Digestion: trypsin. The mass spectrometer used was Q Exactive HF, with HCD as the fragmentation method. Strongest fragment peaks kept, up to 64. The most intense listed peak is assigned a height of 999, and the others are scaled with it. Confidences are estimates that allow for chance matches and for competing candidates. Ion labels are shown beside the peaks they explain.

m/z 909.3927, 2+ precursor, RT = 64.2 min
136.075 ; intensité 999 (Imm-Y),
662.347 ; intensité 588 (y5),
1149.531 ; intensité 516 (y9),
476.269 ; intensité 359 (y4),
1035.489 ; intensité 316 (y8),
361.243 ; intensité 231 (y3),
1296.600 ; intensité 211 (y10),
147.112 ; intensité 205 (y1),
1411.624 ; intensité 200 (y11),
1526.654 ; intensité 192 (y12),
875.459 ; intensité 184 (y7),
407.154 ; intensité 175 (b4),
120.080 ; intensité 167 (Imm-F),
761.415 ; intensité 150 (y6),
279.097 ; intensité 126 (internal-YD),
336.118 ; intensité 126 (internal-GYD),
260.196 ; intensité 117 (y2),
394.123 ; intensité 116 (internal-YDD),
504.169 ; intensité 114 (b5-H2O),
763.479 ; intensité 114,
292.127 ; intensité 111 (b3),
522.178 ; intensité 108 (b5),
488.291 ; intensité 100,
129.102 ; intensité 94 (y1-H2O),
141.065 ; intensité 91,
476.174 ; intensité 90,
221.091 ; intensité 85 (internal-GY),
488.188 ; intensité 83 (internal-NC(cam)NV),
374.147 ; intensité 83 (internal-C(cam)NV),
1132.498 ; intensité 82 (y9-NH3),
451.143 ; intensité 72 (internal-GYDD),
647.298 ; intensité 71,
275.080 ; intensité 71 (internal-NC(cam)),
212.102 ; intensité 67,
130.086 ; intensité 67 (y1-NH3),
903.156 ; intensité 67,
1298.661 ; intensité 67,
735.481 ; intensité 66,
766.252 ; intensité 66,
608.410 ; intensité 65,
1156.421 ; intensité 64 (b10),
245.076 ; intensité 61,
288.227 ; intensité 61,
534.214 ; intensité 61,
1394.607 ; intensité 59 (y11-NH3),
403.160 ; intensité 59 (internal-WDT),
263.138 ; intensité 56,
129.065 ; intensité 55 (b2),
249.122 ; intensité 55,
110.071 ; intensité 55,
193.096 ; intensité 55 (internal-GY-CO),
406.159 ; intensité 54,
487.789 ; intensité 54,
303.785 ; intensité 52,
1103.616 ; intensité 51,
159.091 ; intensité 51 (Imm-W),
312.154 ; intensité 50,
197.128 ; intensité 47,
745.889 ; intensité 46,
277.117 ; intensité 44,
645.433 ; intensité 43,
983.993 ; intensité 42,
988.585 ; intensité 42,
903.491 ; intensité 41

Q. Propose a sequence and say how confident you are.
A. {"AGYDDFNC(cam)NVWDTLK": "99%"}

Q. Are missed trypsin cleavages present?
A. None were missed.

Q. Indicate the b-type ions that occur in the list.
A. b2, b3, b4, b5 and b10.

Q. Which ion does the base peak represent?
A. m/z 136.075 is Imm-Y: the immonium ion of tyrosine.